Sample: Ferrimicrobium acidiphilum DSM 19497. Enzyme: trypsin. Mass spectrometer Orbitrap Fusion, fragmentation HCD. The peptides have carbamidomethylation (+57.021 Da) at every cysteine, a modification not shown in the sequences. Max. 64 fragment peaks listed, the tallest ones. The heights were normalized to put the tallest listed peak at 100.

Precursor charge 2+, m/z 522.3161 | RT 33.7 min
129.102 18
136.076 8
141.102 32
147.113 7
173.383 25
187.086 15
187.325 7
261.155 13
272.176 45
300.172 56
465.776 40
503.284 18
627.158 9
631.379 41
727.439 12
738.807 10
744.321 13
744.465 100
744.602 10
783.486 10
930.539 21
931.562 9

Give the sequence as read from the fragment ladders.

The precursor is at m/z 522.3161, its charge is 2+, and its neutral mass is 1042.618 Da.

y series | from C-terminus | start H2O + H+ (19.018):
y1 147.113: +128.095 = K
y2 261.155: +114.042 = N
y4 503.284: +242.129 = a gap that could be E + L/I, or K + N
y5 631.379: +128.095 = K
y6 744.465: +113.086 = L/I
y7 930.539: +186.074 = W
Last y -> MH+ (whole peptide): 113.09 = L/I

Take a proton (1.007) as the start and read the b series from the N-terminus:
b2 300.172: +299.165 = a gap that could be L/I + W
b 783.486: +483.314 = residues not identified by this step
Mass difference, last b ion to MH+ minus H2O: 242.13 = a gap that could be E + L/I, or K + N

Putting the steps together: LWLK<242.129>NK. This is not a full sequence. I and L are not distinguished.

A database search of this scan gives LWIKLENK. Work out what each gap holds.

242.129 = LE (calculated 242.127)
Peptide mass: 1042.618 Da (calculated).

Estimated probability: 0.99
Interpreted peaks: 744.465 -> y6, 300.172 -> b2, 272.176 -> a2, 631.379 -> y5, 465.776 -> y7 2+, 930.539 -> y7, 503.284 -> y4, 129.102 -> y1-H2O, 261.155 -> y2, 727.439 -> y6-NH3, 783.486 -> b6, 147.113 -> y1